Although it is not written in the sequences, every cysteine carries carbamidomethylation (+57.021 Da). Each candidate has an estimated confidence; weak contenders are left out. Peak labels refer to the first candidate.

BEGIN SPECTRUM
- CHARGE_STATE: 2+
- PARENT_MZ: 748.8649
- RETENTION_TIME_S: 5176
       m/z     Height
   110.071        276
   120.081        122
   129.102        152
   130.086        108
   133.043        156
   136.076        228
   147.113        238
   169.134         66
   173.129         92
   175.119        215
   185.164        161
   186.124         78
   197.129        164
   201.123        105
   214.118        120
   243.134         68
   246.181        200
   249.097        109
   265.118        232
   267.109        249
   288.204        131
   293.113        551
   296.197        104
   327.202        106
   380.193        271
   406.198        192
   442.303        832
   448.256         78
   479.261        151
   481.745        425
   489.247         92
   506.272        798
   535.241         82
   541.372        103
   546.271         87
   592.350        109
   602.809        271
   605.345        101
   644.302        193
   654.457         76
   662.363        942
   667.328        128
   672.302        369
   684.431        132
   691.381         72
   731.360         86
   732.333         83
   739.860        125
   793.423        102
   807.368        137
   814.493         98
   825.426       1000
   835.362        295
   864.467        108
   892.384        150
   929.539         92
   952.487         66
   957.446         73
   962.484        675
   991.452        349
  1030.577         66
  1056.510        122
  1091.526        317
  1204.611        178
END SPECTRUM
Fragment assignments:
110.071: H immonium
120.081: F immonium
136.076: Y immonium
169.134: internal VP-CO
175.119: y1
197.129: internal VP
243.134: internal EL
249.097: internal EH-H2O
265.118: a2
267.109: internal EH
293.113: b2
380.193: internal LEH
406.198: b3
481.745: y8++
489.247: y4-NH3
506.272: y4
535.241: b4
546.271: y9++
602.809: y10++
605.345: y5
644.302: a5
662.363: y6
667.328: y11++
672.302: b5
739.860: prec-H2O++
807.368: a6
825.426: y7
835.362: b6
892.384: b7
962.484: y8
991.452: b8
1091.526: y9
1204.611: y10
Rank 1: YELEHYGVPFSR (confidence 0.99)
Modified residues: none; Molecular formula: C70H97N17O20; Calculated monoisotopic mass: 1495.7096 Da; Share of listed intensity explained: 69%; Bond coverage: 9 of 11; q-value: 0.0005; Precursor neutral mass: 1495.715 Da

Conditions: The proteins were cleaved with trypsin. Acquired on Orbitrap Exploris 480 with HCD.